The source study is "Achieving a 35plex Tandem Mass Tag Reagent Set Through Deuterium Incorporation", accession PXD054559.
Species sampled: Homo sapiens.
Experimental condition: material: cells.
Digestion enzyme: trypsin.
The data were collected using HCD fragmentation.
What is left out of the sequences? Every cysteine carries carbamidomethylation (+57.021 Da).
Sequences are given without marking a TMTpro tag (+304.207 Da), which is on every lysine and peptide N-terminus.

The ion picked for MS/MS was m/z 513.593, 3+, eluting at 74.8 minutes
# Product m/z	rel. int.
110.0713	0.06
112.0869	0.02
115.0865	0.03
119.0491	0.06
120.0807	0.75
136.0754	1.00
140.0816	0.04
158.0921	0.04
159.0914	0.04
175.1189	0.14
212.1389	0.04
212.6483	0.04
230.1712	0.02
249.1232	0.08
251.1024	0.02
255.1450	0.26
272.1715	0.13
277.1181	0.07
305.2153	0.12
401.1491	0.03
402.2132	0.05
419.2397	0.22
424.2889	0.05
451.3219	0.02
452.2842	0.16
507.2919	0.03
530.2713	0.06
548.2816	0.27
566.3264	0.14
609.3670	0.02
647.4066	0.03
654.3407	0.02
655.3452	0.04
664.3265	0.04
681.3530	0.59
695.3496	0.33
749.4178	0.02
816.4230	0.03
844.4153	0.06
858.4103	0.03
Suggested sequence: FNDYFEFPR (prob. 99%)
PTMs: only the fixed ones | Elemental formula: C68[13C]7H100N14[15N]2O19 | Calculated monoisotopic mass: 1537.7526 Da | Share of listed intensity explained: 89% | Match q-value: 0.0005 | Residues the ladder does not order: none
Marked peaks:
  112.0869 imm. R-NH3
  120.0807 imm. F
  136.0754 imm. Y
  158.0921 y1-NH3
  175.1189 y1
  249.1232 internal-FE-CO
  255.1450 y2-NH3
  272.1715 y2
  277.1181 internal-FE
  305.2153 tag ion
  402.2132 y3-NH3
  419.2397 y3
  424.2889 a1
  452.2842 b1
  530.2713 y4-H2O
  548.2816 y4
  566.3264 b2
  664.3265 b3-NH3
  681.3530 b3
  695.3496 y5
  816.4230 a4
  844.4153 b4
  858.4103 y6